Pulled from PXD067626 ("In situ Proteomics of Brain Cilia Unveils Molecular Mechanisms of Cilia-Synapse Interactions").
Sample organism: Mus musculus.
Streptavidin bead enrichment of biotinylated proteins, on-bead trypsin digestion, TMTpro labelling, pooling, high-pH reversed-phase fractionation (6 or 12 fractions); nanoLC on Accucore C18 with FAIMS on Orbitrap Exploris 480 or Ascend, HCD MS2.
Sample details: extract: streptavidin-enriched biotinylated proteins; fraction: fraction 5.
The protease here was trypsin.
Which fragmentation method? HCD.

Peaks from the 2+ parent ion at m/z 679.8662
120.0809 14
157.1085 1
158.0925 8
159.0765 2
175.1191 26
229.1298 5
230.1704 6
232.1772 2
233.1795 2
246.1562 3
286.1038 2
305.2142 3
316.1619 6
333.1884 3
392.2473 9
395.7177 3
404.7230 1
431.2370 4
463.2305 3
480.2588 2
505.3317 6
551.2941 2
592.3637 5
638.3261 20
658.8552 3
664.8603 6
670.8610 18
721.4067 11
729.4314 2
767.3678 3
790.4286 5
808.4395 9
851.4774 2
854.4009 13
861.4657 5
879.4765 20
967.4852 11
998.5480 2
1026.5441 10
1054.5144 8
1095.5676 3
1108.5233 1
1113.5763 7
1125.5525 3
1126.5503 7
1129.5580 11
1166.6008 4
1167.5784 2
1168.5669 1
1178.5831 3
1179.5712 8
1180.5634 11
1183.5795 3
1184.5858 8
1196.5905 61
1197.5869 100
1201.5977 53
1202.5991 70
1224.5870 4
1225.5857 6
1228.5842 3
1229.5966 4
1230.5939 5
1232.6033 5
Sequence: (+304.21)-SISESAFSAR (prob. 99%)
Modifications: a TMTpro tag on the N-terminus
Elemental formula: C52[13C]7H96N14[15N]2O20
Monoisotopic mass: 1357.7162 Da
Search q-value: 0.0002
Source protein: Glypican-4 (Gpc4, P51655)
Residues: 355-364
Taxon: Mus musculus
Observed mass: 1357.718 Da
Residues the ladder does not order: none
Marked peaks:
m/z 175.1191: y(1)
m/z 638.3261: y(6)
m/z 879.4765: b(6)
m/z 670.8610: precursor-H2O++
m/z 120.0809: immonium F
m/z 854.4009: y(8)
m/z 967.4852: y(9)
m/z 721.4067: b(4)
m/z 1026.5441: b(7)
m/z 392.2473: b(1)
m/z 808.4395: b(5)
m/z 158.0925: y(1)-NH3
m/z 1113.5763: b(8)
m/z 316.1619: y(3)-NH3
m/z 505.3317: b(2)
m/z 592.3637: b(3)
m/z 790.4286: b(5)-H2O
m/z 229.1298: y(2)-NH3
m/z 861.4657: b(6)-H2O
m/z 1166.6008: b(9)-H2O
m/z 463.2305: y(4)-NH3
m/z 767.3678: y(7)
m/z 246.1562: y(2)
m/z 1095.5676: b(8)-H2O
m/z 305.2142: whole tag
m/z 333.1884: y(3)
m/z 551.2941: y(5)
m/z 480.2588: y(4)
m/z 851.4774: a(6)
m/z 998.5480: a(7)
m/z 157.1085: y(1)-H2O